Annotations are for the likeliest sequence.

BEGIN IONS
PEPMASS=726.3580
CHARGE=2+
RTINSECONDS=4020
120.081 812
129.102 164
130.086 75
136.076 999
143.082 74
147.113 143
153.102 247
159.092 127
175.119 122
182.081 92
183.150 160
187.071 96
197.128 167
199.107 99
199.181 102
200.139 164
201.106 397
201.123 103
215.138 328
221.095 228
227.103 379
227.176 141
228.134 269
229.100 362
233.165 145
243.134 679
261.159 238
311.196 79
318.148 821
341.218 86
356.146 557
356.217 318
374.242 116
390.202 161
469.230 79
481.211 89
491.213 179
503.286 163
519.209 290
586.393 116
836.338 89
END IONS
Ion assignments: 221.10: y2 +MA | 318.15: y3 +P | 481.21: y4 +Y | 243.13: b2 +LE | 356.22: b3 +L | 503.29: b4 +F | 215.14: a2 | 199.11: int(PE-CO) | 201.11: int(PM-CO) | 227.10: int(PE) | 229.10: int(PM) | 233.17: int(LF-CO) | 261.16: int(LF) | 356.15: int(PEE) | 374.24: int(LFL) | 390.20: int(ELF) | 469.23: int(LPEE) | 519.21: int(PEEY) | 120.08: imm(F) | 136.08: imm(Y)
Likeliest peptide: LELFLPEEYPMA (firm)
Modified residues: none; Molecular formula: C69H102N12O20S; Calculated monoisotopic mass: 1450.7054 Da; Share of listed intensity explained: 72%; Backbone bonds with an ion: 6 of 11; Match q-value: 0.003; From protein: Ubiquitin-conjugating enzyme E2 N (Ube2n, P61089); Location: 54-65; Taxon: Mus musculus; Order not shown by the fragments: L1-E2, L5-E8, M11-A12

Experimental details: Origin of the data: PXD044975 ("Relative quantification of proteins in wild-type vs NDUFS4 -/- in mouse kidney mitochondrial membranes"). Species: Mus musculus. The digestion used trypsin. Spectra were recorded on Q Exactive HF using HCD fragmentation.